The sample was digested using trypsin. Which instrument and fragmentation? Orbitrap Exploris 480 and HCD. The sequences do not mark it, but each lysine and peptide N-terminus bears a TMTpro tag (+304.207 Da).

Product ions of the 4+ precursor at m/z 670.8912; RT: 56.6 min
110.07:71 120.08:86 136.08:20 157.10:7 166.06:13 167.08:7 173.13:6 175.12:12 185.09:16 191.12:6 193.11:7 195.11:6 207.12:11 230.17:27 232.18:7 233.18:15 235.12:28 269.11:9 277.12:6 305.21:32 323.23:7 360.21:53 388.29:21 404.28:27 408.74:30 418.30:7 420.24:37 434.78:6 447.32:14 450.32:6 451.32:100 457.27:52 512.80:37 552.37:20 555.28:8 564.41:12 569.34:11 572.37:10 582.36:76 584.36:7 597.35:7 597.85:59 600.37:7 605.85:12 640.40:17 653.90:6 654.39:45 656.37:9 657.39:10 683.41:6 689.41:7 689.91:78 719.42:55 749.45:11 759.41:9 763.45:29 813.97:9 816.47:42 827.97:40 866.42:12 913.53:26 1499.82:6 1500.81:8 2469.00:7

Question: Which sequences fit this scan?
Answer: N(+0.98)GKDLGLAFEIPPHMK [near certain]

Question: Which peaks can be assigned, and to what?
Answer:
451.32,y(1)
120.08,immonium F
689.91,b(8)++
582.36,y(2)
110.07,immonium H
597.85,b(6)++
719.42,y(3)
360.21,y(3)++
457.27,y(5)++
654.39,b(7)++
816.47,y(4)
827.97,b(10)++
420.24,b(1)
512.80,b(4)++
305.21,tag ion
408.74,y(4)++
763.45,b(9)++
235.12,int. PH
913.53,y(5)
207.12,int. PH-CO
569.34,b(5)++
269.11,int. HM
277.12,int. FE
195.11,int. PP

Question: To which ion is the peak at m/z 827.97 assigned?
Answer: The m/z 827.97 peak is b(10)++, meaning the first 10 residues (NGKDLGLAFE), charge 2+.

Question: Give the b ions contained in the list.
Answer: b1, b4, b5, b6, b7, b8, b9 and b10.